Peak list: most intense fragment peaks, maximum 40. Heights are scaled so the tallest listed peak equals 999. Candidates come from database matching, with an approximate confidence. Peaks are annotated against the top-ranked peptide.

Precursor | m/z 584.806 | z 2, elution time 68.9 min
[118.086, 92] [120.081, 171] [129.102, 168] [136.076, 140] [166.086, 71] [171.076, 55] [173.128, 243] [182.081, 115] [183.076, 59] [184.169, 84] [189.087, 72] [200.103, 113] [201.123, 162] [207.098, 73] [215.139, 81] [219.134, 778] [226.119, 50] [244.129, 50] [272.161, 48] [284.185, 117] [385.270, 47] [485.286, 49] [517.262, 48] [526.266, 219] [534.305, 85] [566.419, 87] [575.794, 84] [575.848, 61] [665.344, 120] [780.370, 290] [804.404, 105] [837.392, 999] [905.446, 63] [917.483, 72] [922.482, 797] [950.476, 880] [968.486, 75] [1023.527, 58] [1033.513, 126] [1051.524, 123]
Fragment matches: 118.09: y1, 136.08: Y immonium, 201.12: y2-H2O, 215.14: int IT, 219.13: y2, 272.16: int GIT, 517.26: b9-H2O^2, 526.27: b9^2, 534.31: b4, 575.79: p-H2O^2, 665.34: b5, 780.37: b6, 837.39: b7, 922.48: a8, 950.48: b8, 1023.53: a9, 1033.51: b9-H2O, 1051.52: b9
Ranked matches:
* RLYTMDGITV, 0.99
Theoretical neutral mass: 1167.5958 Da | Cleavages seen: 6 of 9 | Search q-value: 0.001 | Species: Homo sapiens | Measured neutral mass: 1167.597 Da | Order not shown by the fragments: R1-T4

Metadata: The sample under study is from Homo sapiens. Sample details: extract: HLA-I bound peptides (immunoprecipitation). Undigested sample; no protease applied. The instrument was Orbitrap Fusion Lumos, and the fragmentation method was HCD.